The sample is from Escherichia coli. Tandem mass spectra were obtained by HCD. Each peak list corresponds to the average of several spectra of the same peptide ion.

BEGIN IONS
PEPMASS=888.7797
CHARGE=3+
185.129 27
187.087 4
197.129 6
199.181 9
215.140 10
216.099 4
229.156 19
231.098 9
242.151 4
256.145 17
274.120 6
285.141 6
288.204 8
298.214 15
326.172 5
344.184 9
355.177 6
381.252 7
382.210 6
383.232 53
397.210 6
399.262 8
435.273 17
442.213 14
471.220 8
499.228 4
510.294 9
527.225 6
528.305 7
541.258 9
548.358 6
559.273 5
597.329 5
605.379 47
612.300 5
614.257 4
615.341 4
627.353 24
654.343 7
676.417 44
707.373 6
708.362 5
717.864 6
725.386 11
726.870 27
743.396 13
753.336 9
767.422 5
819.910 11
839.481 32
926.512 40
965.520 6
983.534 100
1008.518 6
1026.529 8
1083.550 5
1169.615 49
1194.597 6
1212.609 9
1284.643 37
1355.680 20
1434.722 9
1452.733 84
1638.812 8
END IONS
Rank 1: ALLTESQPWWPADWGSYAGLFIR
Certainty: confident, 99%
Chemical formula: C128H178N30O33
Calculated monoisotopic mass: 2663.3173 Da
Matched intensity: 79%
Protein match: Catalase-peroxidase (katG, P13029)
Species: Escherichia coli
Order not fixed by the main ion series: A1-L2, P8-W9, I22-R23
Fragment annotation: [(185.129, "b2"), (197.129, "LT-H2O internal"), (215.140, "LT internal"), (216.099, "SQ internal"), (231.098, "TE internal"), (242.151, "AGL internal"), (288.204, "y2"), (298.214, "b3"), (326.172, "LTE-H2O internal"), (344.184, "LTE internal"), (355.177, "WPA internal"), (381.252, "b4-H2O"), (399.262, "b4"), (435.273, "y3"), (499.228, "SQPW internal"), (510.294, "b5-H2O"), (527.225, "PADWG internal"), (528.305, "b5"), (541.258, "WWPA internal"), (548.358, "y4"), (597.329, "b6-H2O"), (605.379, "y5"), (614.257, "PADWGS internal"), (615.341, "b6"), (676.417, "y6"), (717.864, "y13-H2O²⁺"), (725.386, "b7-H2O"), (726.870, "y13²⁺"), (743.396, "b7"), (753.336, "PWWPAD internal"), (819.910, "y14²⁺"), (839.481, "y7"), (926.512, "y8"), (965.520, "y9-H2O"), (983.534, "y9"), (1008.518, "b9-H2O"), (1026.529, "b9"), (1169.615, "y10"), (1194.597, "b10-H2O"), (1212.609, "b10"), (1284.643, "y11"), (1355.680, "y12"), (1434.722, "y13-H2O"), (1452.733, "y13"), (1638.812, "y14")]